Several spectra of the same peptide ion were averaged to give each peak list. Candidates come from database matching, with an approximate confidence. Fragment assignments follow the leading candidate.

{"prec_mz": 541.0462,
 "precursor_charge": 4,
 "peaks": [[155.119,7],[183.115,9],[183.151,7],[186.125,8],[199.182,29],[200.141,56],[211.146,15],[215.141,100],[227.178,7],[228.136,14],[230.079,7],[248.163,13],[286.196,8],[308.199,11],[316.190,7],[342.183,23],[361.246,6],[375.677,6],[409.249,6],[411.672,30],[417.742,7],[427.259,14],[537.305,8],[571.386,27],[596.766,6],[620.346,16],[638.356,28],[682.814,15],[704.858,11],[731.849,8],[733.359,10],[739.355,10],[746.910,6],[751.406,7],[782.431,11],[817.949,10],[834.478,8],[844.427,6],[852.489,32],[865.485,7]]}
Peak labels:
199.182,a_2
227.178,b_2
248.163,y_2
286.196,y_5(2+)
361.246,y_3
571.386,y_5
746.910,y_14(2+)
782.431,y_15(2+)
817.949,y_16(2+)
844.427,b_17(2+)
Call: LLDNAAADLAAISGQKPLITK and a potassium ion in place of a proton (+37.956 Da), position not fixed by the fragments
Conf.: probable, 90%
Protein: Large ribosomal subunit protein uL5 (rplE, P62399)
Species: Escherichia coli

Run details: The sample was sourced from Escherichia coli. How were the ions fragmented? By HCD.